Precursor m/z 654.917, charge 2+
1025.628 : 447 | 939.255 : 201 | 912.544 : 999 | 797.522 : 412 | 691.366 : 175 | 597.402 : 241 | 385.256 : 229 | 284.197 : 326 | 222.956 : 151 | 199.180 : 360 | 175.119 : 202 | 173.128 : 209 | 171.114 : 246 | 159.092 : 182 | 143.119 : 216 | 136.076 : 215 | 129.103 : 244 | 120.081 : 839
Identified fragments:
  175.119 y1
  385.256 y3
  597.402 y5
  797.522 y7
  912.544 y8
  1025.628 y9
  171.114 b2
  284.197 b3
  143.119 a2
First choice: GLLIDSLVLLPR
Conf.: 99%
Chemical formula: C61H109N15O16; Theoretical neutral mass: 1307.8177 Da; Explained intensity: 56%; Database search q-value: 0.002; From protein: Laminin subunit beta-2 (LAMB2, P55268); Termini: one end was not made by the enzyme; Stretches of unproven order: G1-L2, S6-L7, V8-L9, L10-P11

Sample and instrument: The sample was prepared from Homo sapiens. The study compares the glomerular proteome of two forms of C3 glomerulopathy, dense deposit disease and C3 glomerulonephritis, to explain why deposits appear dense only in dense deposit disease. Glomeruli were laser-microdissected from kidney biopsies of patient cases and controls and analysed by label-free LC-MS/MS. Recorded for this sample: material: laser-microdissected glomeruli (FFPE kidney biopsy). Digestion enzyme: trypsin.